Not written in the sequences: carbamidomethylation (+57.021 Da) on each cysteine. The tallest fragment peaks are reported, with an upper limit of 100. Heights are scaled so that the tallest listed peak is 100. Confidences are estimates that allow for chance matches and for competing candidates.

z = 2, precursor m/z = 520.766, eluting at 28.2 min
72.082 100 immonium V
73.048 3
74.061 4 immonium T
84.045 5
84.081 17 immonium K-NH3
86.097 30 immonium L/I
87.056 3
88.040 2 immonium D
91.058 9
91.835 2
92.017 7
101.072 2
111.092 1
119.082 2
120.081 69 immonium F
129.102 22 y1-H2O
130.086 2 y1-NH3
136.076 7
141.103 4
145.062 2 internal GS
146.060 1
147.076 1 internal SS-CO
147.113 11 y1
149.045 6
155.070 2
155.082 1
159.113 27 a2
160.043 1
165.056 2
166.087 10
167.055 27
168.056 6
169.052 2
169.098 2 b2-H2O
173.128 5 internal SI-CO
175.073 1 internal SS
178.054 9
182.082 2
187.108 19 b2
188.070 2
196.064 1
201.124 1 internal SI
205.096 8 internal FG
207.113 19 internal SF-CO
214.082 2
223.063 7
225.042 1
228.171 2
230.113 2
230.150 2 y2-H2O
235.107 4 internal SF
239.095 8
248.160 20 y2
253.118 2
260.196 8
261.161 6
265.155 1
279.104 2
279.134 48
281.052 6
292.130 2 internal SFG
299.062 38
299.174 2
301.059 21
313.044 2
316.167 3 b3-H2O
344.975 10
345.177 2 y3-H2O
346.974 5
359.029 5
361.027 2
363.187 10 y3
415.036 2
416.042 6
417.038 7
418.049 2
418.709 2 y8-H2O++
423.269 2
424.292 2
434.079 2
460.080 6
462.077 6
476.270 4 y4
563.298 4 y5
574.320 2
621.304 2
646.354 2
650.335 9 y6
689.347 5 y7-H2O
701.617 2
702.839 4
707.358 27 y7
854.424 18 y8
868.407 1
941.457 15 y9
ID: VSFGSSIDTK - 0.99
PTMs: none | Formula: C45H73N11O17 | Monoisotopic mass: 1039.5186 Da | Cleavages seen: 9 of 9 | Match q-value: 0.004 | Precursor neutral mass: 1039.517 Da | Termini: one end was not made by the enzyme | Residues the ladder does not order: none

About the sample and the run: Protease used: chymotrypsin. Mass spectrometer: Q Exactive.